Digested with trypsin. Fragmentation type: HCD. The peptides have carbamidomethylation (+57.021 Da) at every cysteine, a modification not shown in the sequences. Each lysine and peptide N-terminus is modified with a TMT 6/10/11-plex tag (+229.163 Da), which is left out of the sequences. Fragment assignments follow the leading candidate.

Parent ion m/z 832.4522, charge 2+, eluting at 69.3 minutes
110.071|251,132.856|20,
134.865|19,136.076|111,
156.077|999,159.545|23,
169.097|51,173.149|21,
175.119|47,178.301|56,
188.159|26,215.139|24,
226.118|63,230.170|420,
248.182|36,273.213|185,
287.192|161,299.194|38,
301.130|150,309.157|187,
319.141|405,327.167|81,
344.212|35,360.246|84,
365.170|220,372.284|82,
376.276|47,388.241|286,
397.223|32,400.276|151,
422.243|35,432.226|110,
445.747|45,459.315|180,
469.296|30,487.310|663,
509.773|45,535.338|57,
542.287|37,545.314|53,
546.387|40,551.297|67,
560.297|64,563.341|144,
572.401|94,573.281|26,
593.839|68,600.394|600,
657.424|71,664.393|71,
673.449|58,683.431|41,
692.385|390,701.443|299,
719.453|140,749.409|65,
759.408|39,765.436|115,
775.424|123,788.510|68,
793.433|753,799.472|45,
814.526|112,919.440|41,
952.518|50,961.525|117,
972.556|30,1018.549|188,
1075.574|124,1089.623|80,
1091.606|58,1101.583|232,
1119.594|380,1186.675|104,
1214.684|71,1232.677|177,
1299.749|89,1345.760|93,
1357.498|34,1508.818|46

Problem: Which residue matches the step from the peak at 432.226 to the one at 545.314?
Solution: The match is leucine or isoleucine (L/I): gap 113.088, residue mass 113.084.

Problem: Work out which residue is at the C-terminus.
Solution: It is histidine (H).

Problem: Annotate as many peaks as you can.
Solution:
* 110.071 = Imm-H
* 136.076 = Imm-Y
* 156.077 = y1
* 169.097 = int. PA
* 215.139 = int. TI
* 226.118 = int. PAG
* 230.170 = intact tag
* 287.192 = b1
* 301.130 = y2-H2O
* 319.141 = y2
* 327.167 = int. TPAG
* 372.284 = a2
* 400.276 = b2
* 432.226 = y3
* 545.314 = y4
* 563.341 = b3
* 664.393 = a4
* 692.385 = b4
* 765.436 = a5
* 775.424 = b5-H2O
* 793.433 = b5
* 961.525 = b7
* 1018.549 = b8
* 1101.583 = b9-H2O
* 1119.594 = b9
* 1232.677 = b10
* 1345.760 = b11
* 1508.818 = b12

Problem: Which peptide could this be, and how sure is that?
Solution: GIYETPAGTILYH (high, 99%)

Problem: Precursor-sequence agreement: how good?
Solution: The theoretical m/z is 832.4483, which gives an error of +4.7 ppm.

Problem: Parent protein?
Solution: Argininosuccinate synthase (ASS1, P00966, Homo sapiens), residues 280 to 292; number of other genes with the same peptide: 1.

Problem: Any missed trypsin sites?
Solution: No.

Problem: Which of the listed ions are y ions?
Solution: y1, y2, y3 and y4.